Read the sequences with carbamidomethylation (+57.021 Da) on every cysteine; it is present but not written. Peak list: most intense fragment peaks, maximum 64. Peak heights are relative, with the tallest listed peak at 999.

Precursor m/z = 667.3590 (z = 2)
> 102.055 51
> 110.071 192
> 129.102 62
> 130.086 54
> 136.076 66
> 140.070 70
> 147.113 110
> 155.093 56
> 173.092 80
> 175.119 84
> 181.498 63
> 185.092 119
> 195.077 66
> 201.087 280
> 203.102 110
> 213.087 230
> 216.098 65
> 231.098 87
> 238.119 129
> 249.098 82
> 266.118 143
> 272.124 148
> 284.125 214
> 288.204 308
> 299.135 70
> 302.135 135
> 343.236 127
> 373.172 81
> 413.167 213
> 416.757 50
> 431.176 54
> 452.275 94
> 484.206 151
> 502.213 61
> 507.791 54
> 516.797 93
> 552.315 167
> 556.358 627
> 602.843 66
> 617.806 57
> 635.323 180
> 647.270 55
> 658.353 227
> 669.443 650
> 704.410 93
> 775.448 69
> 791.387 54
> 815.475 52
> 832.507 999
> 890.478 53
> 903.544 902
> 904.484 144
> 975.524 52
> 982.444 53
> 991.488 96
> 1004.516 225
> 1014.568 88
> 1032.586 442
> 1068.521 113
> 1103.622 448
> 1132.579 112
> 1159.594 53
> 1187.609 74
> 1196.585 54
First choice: ETAEAYIGRPVK [secure, 99%]
Chemical formula: C59H96N16O19
Calculated monoisotopic mass: 1332.7038 Da
Precursor error: -0.2 ppm
Intensity explained: 73%
Bonds covered: 9 of 11
Protein match: Heat shock protein (TGME49_251780, A0A125YYP6)
Position in protein: 230-241
Protein's organism: Toxoplasma gondii
Neutral mass: 1332.703 Da
Order not fixed by the main ion series: G8-R9, P10-V11
Annotation:
y1	147.113
y3	343.236
y5	556.358
y6	669.443
y7	832.507
y7²⁺	416.757
y8	903.544
y8²⁺	452.275
y9	1032.586
y9²⁺	516.797
y10	1103.622
y10²⁺	552.315
y11²⁺	602.843
b2	231.098
b3	302.135
b4	431.176
b5	502.213
b9	991.488
b11	1187.609
y1-H2O	129.102
y1-NH3	130.086
y7-NH3	815.475
y9-H2O	1014.568
y9-H2O²⁺	507.791
b2-H2O	213.087
b3-H2O	284.125
b4-H2O	413.167
b5-H2O	484.206
b6-H2O	647.270
a1	102.055
a2	203.102
parent-H2O²⁺	658.353
int(TA)	173.092
int(AE)	201.087
int(AEA)	272.124
int(TAEA)	373.172
imm. Y	136.076

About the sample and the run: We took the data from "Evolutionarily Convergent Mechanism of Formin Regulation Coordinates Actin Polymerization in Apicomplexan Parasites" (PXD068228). Biological source: Toxoplasma gondii ME49. The protease used was trypsin. Run on Orbitrap Eclipse.